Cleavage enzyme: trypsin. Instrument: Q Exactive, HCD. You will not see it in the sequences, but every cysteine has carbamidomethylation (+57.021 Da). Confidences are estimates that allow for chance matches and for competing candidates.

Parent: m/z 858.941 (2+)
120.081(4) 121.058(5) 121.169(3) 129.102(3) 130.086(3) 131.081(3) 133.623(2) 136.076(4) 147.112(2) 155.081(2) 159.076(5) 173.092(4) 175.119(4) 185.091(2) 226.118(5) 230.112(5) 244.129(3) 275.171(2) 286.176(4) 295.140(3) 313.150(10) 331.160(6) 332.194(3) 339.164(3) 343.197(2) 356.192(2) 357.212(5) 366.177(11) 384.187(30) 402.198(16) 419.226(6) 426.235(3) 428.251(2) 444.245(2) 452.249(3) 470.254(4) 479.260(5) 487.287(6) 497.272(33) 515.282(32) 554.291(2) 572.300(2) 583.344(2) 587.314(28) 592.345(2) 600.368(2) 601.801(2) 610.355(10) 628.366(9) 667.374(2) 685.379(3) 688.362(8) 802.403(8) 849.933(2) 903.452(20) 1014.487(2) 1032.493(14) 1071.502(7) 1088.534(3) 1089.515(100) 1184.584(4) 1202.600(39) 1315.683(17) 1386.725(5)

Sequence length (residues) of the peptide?
Its length is 19 residues.

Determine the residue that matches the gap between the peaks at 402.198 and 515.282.
The two peaks differ by 113.084; this matches leucine or isoleucine (L/I), residue mass 113.084.

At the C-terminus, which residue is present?
Lysine, i.e. K.

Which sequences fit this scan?
SAATALIGQ(deam)TNTPASGGAK - 0.99

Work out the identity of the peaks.
y1-18 at 129.102 | y1-17 at 130.086 | a2 at 131.081 | y1 at 147.112 | int(AT-18) at 155.081 | b2 at 159.076 | int(AT) at 173.092 | int(AAT-18) at 226.118 | b3 at 230.112 | int(AAT) at 244.129 | y3 at 275.171 | int(TAL) at 286.176 | b4-18 at 313.150 | b4 at 331.160 | y4 at 332.194 | int(ATAL) at 357.212 | b5-18 at 384.187 | b5 at 402.198 | y5 at 419.226 | a6 at 487.287 | b6-18 at 497.272 | b6 at 515.282 | y7 at 587.314 | a7 at 600.368 | y13^2 at 601.801 | b7-18 at 610.355 | b7 at 628.366 | b8-18 at 667.374 | y8 at 688.362 | y9 at 802.403 | prec-18^2 at 849.933 | y10 at 903.452 | y11-18 at 1014.487 | y11 at 1032.493 | y12-18 at 1071.502 | y12 at 1089.515 | y13-18 at 1184.584 | y13 at 1202.600 | y14 at 1315.683 | y15 at 1386.725